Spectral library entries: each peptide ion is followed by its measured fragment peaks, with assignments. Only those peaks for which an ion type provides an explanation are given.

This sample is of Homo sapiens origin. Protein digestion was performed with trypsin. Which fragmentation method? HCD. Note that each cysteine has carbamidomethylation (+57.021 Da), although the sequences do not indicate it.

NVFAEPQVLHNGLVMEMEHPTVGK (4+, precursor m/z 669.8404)
102.056 | 4% <E immonium>
104.054 | 5% <M immonium>
110.072 | 11% <H immonium>
120.081 | 41% <F immonium>
129.103 | 9% <y1-H2O>
130.087 | 7% <y1-NH3>
147.113 | 12% <y1>
173.092 | 4% <internal AE-CO>
186.124 | 100% <a2>
191.119 | 18% <internal FA-CO>
201.088 | 5% <internal AE>
204.135 | 12% <y2>
214.119 | 29% <b2>
219.114 | 26% <internal FA>
226.119 | 13% <internal PQ>
242.151 | 2% <y5-H2O++>
251.151 | 2% <y5++>
325.188 | 6% <internal PQV>
348.156 | 6% <internal FAE>
361.189 | 8% <b3>
501.306 | 22% <y5>
579.771 | 5% <y10++>
638.359 | 8% <y6>
706.031 | 21% <y19+++>
767.395 | 4% <y7>
839.903 | 7% <y15++>
896.451 | 4% <y16++>
898.449 | 9% <y8>
945.977 | 4% <y17++>
946.477 | 7% <b17-H2O++>
1027.480 | 7% <y9>
1058.547 | 20% <y19++>
1158.536 | 9% <y10>
Posterior probability: 0.99

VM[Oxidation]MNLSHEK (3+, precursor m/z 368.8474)
110.073 | 29% <H immonium>
129.103 | 21% <y1-H2O>
130.087 | 20% <y1-NH3>
147.114 | 19% <y1>
183.114 | 17% <b2-CH4SO>
247.113 | 31% <b2>
258.148 | 27% <y2-H2O>
276.158 | 36% <y2>
347.514 | 52% <precursor-CH4SO+++>
354.142 | 23% <internal SHE>
364.193 | 6% <y6++>
378.156 | 6% <b3>
393.129 | 18% <internal M[Oxidation]MN>
413.219 | 48% <y3>
421.199 | 6% <y7-NH3++>
428.197 | 9% <b4-CH4SO>
429.712 | 22% <y7++>
464.205 | 6% <a4>
467.229 | 12% <internal LSHE>
471.233 | 37% <y8-CH4SO++>
482.238 | 15% <y4-H2O>
492.200 | 16% <b4>
500.251 | 100% <y4>
503.232 | 27% <y8++>
613.335 | 57% <y5>
710.349 | 29% <y6-NH3>
727.378 | 86% <y6>
858.422 | 15% <y7>
Posterior probability: 0.99

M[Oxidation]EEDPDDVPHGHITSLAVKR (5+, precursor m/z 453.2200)
110.071 | 9% <H immonium>
158.092 | 3% <y1-NH3>
175.119 | 20% <y1>
187.108 | 32% <internal DV-CO>
195.089 | 5% <internal HG>
197.128 | 4% <internal VP>
201.123 | 3% <internal SL>
213.087 | 25% <b2-CH4SO>
215.104 | 6% <internal DV>
215.140 | 10% <internal IT>
235.119 | 25% <internal PH>
249.090 | 9% <a2>
259.075 | 10% <b2-H2O>
277.086 | 21% <b2>
303.214 | 9% <y2>
308.172 | 4% <internal GHI>
328.114 | 22% <internal DPD>
402.282 | 22% <y3>
406.128 | 17% <b3>
429.201 | 10% <internal PHGH>
439.259 | 4% <y12+++>
443.140 | 4% <internal DPDD>
457.158 | 22% <b4-CH4SO>
473.320 | 39% <y4>
503.148 | 8% <b4-H2O>
521.155 | 100% <b4>
541.328 | 11% <y10++>
542.285 | 3% <internal PHGHI>
554.211 | 3% <b5-CH4SO>
586.407 | 10% <y5>
618.208 | 13% <b5>
673.437 | 28% <y6>
733.227 | 3% <b6>
774.481 | 16% <y7>
784.266 | 11% <b7-CH4SO>
848.259 | 29% <b7>
887.567 | 4% <y8>
Posterior probability: 0.99

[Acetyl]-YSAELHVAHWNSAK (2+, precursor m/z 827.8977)
110.071 | 16% <H immonium>
129.102 | 11% <y1-H2O>
130.086 | 6% <y1-NH3>
147.113 | 12% <y1>
178.086 | 31% <a1>
218.149 | 9% <y2>
251.151 | 6% <internal LH>
265.117 | 12% <a2>
275.103 | 22% <b2-H2O>
293.113 | 16% <b2>
305.182 | 22% <y3>
346.139 | 19% <b3-H2O>
364.149 | 16% <b3>
419.225 | 23% <y4>
475.182 | 8% <b4-H2O>
493.192 | 44% <b4>
525.267 | 19% <y9++>
581.809 | 17% <y10++>
605.304 | 26% <y5>
606.269 | 12% <b5>
646.328 | 11% <y11++>
667.305 | 6% <b11-NH3++>
675.815 | 9% <b11++>
676.311 | 9% <b11++ M+1>
681.851 | 12% <y12++>
710.326 | 17% <b12-H2O++>
715.338 | 6% <a6>
719.334 | 15% <b12++>
725.368 | 16% <y13++>
742.361 | 21% <y6>
743.337 | 34% <b6>
745.847 | 11% <b13-H2O++>
754.838 | 5% <b13++>
796.377 | 5% <y7-NH3>
813.399 | 60% <y7>
818.896 | 100% <precursor-H2O++>
842.404 | 20% <b7>
895.432 | 4% <b8-H2O>
912.468 | 47% <y8>
913.451 | 31% <b8>
1032.512 | 8% <y9-NH3>
1049.526 | 68% <y9>
1162.612 | 24% <y10>
1291.651 | 8% <y11>
1350.612 | 6% <b11>
1362.684 | 15% <y12>
1449.725 | 8% <y13>
Posterior probability: 0.99

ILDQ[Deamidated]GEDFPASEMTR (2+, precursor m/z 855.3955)
120.081 | 2% <F immonium>
175.120 | 7% <y1>
187.072 | 3% <internal Q[Deamidated]G>
199.181 | 24% <a2>
217.083 | 3% <internal SE>
227.176 | 11% <b2>
229.119 | 4% <internal LD>
235.109 | 2% <internal DF-CO>
245.078 | 9% <internal DQ[Deamidated]>
256.129 | 1% <internal PAS>
263.104 | 1% <internal DF>
276.168 | 4% <y2>
302.099 | 8% <internal DQ[Deamidated]G>
342.203 | 8% <b3>
358.163 | 2% <internal LDQ[Deamidated]>
407.208 | 12% <y3>
536.253 | 5% <y4>
623.287 | 9% <y5>
694.322 | 9% <y6>
773.361 | 3% <y7-H2O>
791.375 | 100% <y7>
920.427 | 3% <y8-H2O>
938.444 | 36% <y8>
1053.467 | 19% <y9>
1182.515 | 4% <y10>
1239.530 | 12% <y11>
1350.569 | 1% <y12-H2O>
1351.562 | 2% <y12-NH3>
1368.581 | 2% <y12>
1483.612 | 4% <y13>
Posterior probability: 0.98